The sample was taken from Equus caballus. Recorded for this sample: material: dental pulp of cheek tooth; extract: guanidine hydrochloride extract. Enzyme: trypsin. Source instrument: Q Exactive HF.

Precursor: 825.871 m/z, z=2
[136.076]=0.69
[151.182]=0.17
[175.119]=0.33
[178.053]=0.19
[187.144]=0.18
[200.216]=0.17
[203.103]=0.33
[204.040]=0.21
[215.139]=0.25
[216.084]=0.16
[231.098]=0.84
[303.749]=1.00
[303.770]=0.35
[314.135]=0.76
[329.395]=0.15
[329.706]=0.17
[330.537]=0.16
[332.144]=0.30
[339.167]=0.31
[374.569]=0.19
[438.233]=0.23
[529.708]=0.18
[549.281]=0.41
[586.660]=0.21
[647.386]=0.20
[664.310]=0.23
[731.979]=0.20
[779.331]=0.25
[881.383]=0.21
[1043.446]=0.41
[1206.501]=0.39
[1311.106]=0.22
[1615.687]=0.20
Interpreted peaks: 175.119 = y1 +R | 549.281 = y5 | 664.310 = y6 +D | 779.331 = y7 +D | 1043.446 = y9 +YT | 1206.501 = y10 +Y | 231.098 = b2 +TE | 332.144 = b3 +T | 314.135 = b3-H2O | 203.103 = a2 | 187.144 = internal TL-CO | 215.139 = internal TL | 136.076 = Imm-Y
Proposed sequence: TETLYYTDDTAMAR (99%)
Mods: none
Elemental formula: C70H107N17O27S
Theoretical neutral mass: 1649.7243 Da
Cleavages seen: 8 of 13
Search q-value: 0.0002
Measured neutral mass: 1649.727 Da